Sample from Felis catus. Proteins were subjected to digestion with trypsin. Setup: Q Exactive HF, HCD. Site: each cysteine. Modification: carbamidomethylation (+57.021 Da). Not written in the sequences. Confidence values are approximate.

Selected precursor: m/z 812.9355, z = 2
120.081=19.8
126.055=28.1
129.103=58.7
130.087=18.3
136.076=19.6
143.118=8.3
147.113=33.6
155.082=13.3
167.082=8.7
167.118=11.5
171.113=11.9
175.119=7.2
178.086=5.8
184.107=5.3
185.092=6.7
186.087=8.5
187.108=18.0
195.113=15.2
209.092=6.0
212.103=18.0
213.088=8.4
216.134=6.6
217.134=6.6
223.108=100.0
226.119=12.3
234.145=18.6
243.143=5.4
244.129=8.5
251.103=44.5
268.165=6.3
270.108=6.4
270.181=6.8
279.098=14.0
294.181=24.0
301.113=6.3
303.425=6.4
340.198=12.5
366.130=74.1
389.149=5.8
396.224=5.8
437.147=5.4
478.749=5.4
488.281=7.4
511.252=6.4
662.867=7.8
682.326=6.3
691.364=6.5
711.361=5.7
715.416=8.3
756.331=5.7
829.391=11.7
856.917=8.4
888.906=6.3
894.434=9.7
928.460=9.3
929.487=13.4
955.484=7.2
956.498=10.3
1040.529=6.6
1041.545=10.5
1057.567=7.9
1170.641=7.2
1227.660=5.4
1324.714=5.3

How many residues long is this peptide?
Peptide length = 15 residues.

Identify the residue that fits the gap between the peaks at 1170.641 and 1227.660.
Measured gap 57.019 versus residue mass 57.021: a match to glycine (G).

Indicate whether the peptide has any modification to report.
No, none to report.

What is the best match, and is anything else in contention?
ANDPGLQDVNLNNIK
How sure: 90%

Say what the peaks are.
129.103 y1-H2O; 130.087 y1-NH3; 147.113 y1; 186.087 b2; 301.113 b3; 488.281 y4; 662.867 y12(2+); 711.361 y13-H2O(2+); 715.416 y6; 929.487 y8; 1040.529 y9-NH3; 1057.567 y9; 1170.641 y10; 1227.660 y11; 1324.714 y12